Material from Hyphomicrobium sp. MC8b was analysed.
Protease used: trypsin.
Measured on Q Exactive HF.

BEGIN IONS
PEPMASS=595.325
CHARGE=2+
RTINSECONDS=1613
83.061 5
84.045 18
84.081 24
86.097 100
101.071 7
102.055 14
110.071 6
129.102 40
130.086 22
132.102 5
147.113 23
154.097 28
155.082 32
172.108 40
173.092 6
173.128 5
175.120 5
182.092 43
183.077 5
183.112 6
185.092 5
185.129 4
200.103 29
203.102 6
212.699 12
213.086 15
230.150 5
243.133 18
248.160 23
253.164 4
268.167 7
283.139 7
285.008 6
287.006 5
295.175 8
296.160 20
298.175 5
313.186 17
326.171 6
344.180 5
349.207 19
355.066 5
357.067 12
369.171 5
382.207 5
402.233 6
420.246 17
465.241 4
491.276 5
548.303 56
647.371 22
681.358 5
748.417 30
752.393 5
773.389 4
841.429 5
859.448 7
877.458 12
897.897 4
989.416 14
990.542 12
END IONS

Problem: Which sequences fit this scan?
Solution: QALETVGAATTK - firm

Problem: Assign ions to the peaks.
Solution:
| m/z | ion |
|---|---|
| 86.097 | Imm-L/I |
| 548.303 | y6 |
| 182.092 | b2-H2O |
| 129.102 | y1-H2O |
| 172.108 | a2 |
| 155.082 | internal AT-H2O |
| 748.417 | y8 |
| 200.103 | b2 |
| 84.081 | Imm-K-NH3 |
| 248.160 | y2 |
| 147.113 | y1 |
| 647.371 | y7 |
| 130.086 | y1-NH3 |
| 296.160 | b3-NH3 |
| 349.207 | y3 |
| 84.045 | Imm-E-H2O |
| 243.133 | internal LE |
| 420.246 | y4 |
| 313.186 | b3 |
| 102.055 | Imm-E |
| 990.542 | y10 |
| 877.458 | y9 |
| 295.175 | b3-H2O |
| 101.071 | a1 |
| 859.448 | y9-H2O |
| 326.171 | internal LET-H2O |
| 203.102 | internal TT |
| 402.233 | y4-H2O |
| 173.092 | internal AT |
| 752.393 | b8-H2O |
| 185.092 | internal TT-H2O |
| 183.077 | b2-NH3 |
| 230.150 | y2-H2O |
| 491.276 | y5 |
| 681.358 | b7-H2O |
| 344.180 | internal LET |
| 185.129 | internal AL |